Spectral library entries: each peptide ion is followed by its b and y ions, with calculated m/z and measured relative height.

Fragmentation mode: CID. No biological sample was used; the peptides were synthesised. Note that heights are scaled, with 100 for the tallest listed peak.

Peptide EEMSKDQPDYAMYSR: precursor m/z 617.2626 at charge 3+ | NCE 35
mz 213.111 abund 12 <y3++>;
mz 259.092 abund 4 <b2+>;
mz 262.151 abund 8 <y2+>;
mz 278.631 abund 8 <y4++>;
mz 303.134 abund 1 <b5++>;
mz 314.150 abund 9 <y5++>;
mz 390.133 abund 3 <b3+>;
mz 395.681 abund 16 <y6++>;
mz 425.214 abund 56 <y3+>;
mz 453.195 abund 4 <y7++>;
mz 473.203 abund 1 <b8++>;
mz 477.165 abund 2 <b4+>;
mz 501.721 abund 100 <y8++>;
mz 530.716 abund 6 <b9++>;
mz 556.255 abund 69 <y4+>;
mz 612.248 abund 2 <b10++>;
mz 623.264 abund 1 <y10++>;
mz 627.292 abund 54 <y5+>;
mz 713.287 abund 4 <b12++>;
mz 720.287 abund 2 <b6+>;
mz 730.827 abund 37 <y12++>;
mz 790.355 abund 34 <y6+>;
mz 794.818 abund 4 <b13++>;
mz 796.348 abund 24 <y13++>;
mz 848.345 abund 9 <b7+>;
mz 905.382 abund 4 <y7+>;
mz 945.398 abund 1 <b8+>;
mz 1002.435 abund 13 <y8+>;
mz 1060.425 abund 2 <b9+>;
mz 1130.494 abund 1 <y9+>;
mz 1223.489 abund 1 <b10+>;
mz 1245.521 abund 1 <y10+>

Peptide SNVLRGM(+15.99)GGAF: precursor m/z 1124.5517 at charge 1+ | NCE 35
mz 351.166 abund 1 <y4+>;
mz 414.235 abund 4 <b4+>;
mz 498.202 abund 1 <y5+>;
mz 555.223 abund 2 <y6+>;
mz 570.336 abund 15 <b5+>;
mz 627.357 abund 2 <b6+>;
mz 711.324 abund 2 <y7+>;
mz 774.393 abund 3 <b7+>;
mz 824.408 abund 3 <y8+>;
mz 831.414 abund 40 <b8+>;
mz 888.436 abund 2 <b9+>;
mz 923.477 abund 6 <y9+>;
mz 959.473 abund 100 <b10+>;
mz 1037.520 abund 1 <y10+>

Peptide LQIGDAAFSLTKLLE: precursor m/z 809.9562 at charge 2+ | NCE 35
mz 242.150 abund 7 <b2+>;
mz 261.145 abund 11 <y2+>;
mz 355.234 abund 8 <b3+>;
mz 374.229 abund 3 <y3+>;
mz 412.255 abund 3 <b4+>;
mz 502.324 abund 13 <y4+>;
mz 511.300 abund 1 <y9++>;
mz 527.282 abund 6 <b5+>;
mz 598.320 abund 6 <b6+>;
mz 603.371 abund 17 <y5+>;
mz 604.332 abund 3 <y11++>;
mz 623.346 abund 31 <b12++>;
mz 669.357 abund 12 <b7+>;
mz 679.888 abund 99 <b13++>;
mz 689.385 abund 9 <y13++>;
mz 716.455 abund 11 <y6+>;
mz 736.430 abund 100 <b14++>;
mz 753.414 abund 4 <y14++>;
mz 803.487 abund 6 <y7+>;
mz 816.425 abund 5 <b8+>;
mz 903.457 abund 10 <b9+>;
mz 950.556 abund 25 <y8+>;
mz 1016.541 abund 11 <b10+>;
mz 1021.593 abund 16 <y9+>;
mz 1092.630 abund 14 <y10+>;
mz 1117.589 abund 35 <b11+>;
mz 1207.657 abund 5 <y11+>;
mz 1245.684 abund 22 <b12+>;
mz 1264.678 abund 21 <y12+>;
mz 1358.768 abund 52 <b13+>;
mz 1377.762 abund 29 <y13+>;
mz 1471.852 abund 3 <b14+>